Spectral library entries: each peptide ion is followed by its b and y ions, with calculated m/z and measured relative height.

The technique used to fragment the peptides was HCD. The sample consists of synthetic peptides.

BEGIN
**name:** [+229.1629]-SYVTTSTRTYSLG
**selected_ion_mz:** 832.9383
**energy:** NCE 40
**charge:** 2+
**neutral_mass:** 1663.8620
#mz,abundance,Ion
189.123,10,y2
276.155,4,y3
317.202,100,b1
480.266,75,b2
563.309,15,b8++
579.334,60,b3
680.382,41,b4
696.367,10,y6
781.429,36,b5
797.415,11,y7
868.461,20,b6
884.447,11,y8
969.509,9,b7
985.495,18,y9
1086.543,21,y10
1185.611,12,y11
1348.674,13,y12
END

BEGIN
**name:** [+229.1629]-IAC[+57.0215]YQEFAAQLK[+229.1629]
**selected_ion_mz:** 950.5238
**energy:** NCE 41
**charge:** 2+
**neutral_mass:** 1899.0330
#mz,abundance,Ion
343.254,100,b1
376.276,78,y1
414.291,71,b2
489.360,45,y2
574.322,74,b3
617.418,27,y3
688.456,32,y4
737.385,38,b4
759.493,21,y5
865.444,49,b5
906.561,16,y6
994.487,73,b6
1035.604,8,y7
1141.555,31,b7
1163.662,3,y8
1212.592,25,b8
1283.629,11,b9
1326.725,2,y9
1411.688,5,b10
END

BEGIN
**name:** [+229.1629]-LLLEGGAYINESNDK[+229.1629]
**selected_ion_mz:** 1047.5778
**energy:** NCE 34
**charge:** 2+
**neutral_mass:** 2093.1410
#mz,abundance,Ion
343.254,74,b1
376.276,100,y1
456.338,80,b2
491.303,14,y2
569.422,44,b3
605.346,9,y3
692.378,31,y4
698.465,57,b4
755.486,23,b5
812.508,16,b6
821.420,14,y5
883.545,26,b7
935.463,37,y6
1046.608,27,b8
1048.547,26,y7
1159.692,19,b9
1211.611,14,y8
1282.648,11,y9
1396.691,35,y11
1402.778,11,b11
1525.733,21,y12
1638.817,13,y13
1718.880,10,b14
1751.901,7,y14
END

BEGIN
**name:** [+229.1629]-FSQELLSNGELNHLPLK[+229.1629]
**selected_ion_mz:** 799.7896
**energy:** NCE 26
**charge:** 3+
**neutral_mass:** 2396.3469
#mz,abundance,Ion
376.276,10,y1
377.239,2,b1
418.781,6,y5++
464.271,1,b2
475.803,4,y6++
489.360,2,y2
532.345,4,y7++
586.413,100,y3
625.377,3,y9++
699.497,18,y4
721.372,2,b4
725.914,3,y11++
782.456,3,y12++
834.456,4,b5
849.936,53,b13++
906.478,68,b14++
947.540,6,b6
950.598,3,y6
1011.065,2,y16++
1011.547,5,b16++
1034.572,2,b7
1148.615,2,b8
1334.679,4,b10
1447.763,3,b11
1561.806,6,b12
END